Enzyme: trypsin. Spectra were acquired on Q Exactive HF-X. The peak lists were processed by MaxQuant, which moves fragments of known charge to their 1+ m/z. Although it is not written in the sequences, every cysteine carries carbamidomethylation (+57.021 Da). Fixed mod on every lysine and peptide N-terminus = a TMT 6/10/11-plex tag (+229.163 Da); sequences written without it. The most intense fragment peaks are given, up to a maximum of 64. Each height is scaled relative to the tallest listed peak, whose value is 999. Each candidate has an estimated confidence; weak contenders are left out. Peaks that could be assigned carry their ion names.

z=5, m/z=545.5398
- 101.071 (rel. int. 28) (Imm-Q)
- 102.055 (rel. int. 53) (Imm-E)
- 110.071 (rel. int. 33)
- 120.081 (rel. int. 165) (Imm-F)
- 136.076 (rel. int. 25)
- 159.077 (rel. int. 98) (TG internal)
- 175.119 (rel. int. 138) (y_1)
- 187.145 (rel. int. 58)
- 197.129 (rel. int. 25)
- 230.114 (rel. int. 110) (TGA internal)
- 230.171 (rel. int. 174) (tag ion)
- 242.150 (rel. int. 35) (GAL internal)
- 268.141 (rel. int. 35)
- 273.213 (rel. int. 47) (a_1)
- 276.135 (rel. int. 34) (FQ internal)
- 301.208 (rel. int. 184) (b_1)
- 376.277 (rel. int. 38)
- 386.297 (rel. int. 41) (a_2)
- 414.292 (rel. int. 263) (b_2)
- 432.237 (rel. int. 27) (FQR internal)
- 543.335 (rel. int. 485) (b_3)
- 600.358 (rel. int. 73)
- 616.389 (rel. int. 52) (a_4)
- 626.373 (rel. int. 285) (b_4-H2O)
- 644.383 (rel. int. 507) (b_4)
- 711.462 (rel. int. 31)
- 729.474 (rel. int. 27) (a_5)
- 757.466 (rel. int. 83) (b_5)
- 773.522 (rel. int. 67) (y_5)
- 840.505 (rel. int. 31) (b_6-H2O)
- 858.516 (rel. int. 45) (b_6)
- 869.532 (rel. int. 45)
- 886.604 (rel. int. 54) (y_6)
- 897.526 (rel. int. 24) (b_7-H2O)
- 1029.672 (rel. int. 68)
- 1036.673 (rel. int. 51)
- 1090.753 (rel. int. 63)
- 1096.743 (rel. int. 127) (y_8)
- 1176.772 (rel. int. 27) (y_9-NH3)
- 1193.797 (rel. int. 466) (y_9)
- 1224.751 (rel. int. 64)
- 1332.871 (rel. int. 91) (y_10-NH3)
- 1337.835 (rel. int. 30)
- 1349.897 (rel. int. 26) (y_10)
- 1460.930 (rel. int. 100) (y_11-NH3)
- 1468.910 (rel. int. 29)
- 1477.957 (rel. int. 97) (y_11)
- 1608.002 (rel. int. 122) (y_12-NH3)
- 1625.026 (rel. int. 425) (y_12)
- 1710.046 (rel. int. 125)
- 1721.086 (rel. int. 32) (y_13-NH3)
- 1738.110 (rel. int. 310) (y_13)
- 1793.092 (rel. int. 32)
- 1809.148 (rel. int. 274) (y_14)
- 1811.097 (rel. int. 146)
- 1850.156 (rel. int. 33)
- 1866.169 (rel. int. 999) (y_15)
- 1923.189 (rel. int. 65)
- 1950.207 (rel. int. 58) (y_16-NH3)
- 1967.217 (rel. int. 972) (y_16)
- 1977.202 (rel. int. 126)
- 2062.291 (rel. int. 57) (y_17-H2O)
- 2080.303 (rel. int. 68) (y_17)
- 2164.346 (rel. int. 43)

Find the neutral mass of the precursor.
2722.663 Da, from (m/z − 1.00728) × 5.

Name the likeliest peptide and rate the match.
- ALETLTGALFQRPPLIAAVKR	0.99

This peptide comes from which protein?
H/ACA ribonucleoprotein complex subunit DKC1 (DKC1, O60832), residues 172 to 192.

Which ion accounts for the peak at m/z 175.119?
The peak at m/z 175.119 comes from y_1, that is, the last residue (R), charge 1+.

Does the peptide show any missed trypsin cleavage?
1 missed: after K20.

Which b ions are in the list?
b1, b2, b3, b4, b5 and b6.